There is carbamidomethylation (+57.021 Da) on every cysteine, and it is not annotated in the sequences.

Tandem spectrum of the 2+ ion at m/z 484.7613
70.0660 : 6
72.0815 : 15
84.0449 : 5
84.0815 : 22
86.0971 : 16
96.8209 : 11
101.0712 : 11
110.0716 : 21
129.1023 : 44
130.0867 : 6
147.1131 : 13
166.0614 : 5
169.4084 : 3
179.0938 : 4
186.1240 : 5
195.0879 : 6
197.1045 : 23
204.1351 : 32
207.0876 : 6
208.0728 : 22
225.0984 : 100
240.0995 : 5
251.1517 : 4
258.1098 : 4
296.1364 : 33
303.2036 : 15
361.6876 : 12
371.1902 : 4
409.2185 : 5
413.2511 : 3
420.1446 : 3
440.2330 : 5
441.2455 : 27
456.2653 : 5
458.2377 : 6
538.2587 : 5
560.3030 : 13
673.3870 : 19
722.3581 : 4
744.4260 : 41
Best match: SHAIEQVGK - 99%
Formula: C41H69N13O14; Theoretical neutral mass: 967.5087 Da; Error: -0.7 ppm; Share of listed intensity explained: 84%; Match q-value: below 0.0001; Protein match: Ketol-acid reductoisomerase (NADP(+)) (ilvC, P58256); Neutral mass: 967.508 Da
Fragment matches: 147.1131 y1 | 204.1351 y2 | 303.2036 y3 | 560.3030 y5 | 673.3870 y6 | 744.4260 y7 | 441.2455 y8++ | 225.0984 b2 | 296.1364 b3 | 409.2185 b4 | 538.2587 b5 | 129.1023 y1-H2O | 130.0867 y1-NH3 | 186.1240 y2-H2O | 413.2511 y4-H2O | 207.0876 b2-H2O | 197.1045 a2 | 240.0995 EQ-H2O internal | 258.1098 EQ internal | 371.1902 IEQ internal | 72.0815 V immonium | 84.0449 E-H2O immonium | 84.0815 K-NH3 immonium | 86.0971 L/I immonium | 101.0712 Q immonium | 110.0716 H immonium

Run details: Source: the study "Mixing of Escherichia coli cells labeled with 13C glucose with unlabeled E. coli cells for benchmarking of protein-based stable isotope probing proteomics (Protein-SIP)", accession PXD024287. Organism: Escherichia coli. Recorded for this sample: strain: K-12; material: cell pellet; medium: M9 minimal medium with glucose. Peptides were generated by digestion with trypsin. Fragmentation: HCD; instrument: Q Exactive Plus.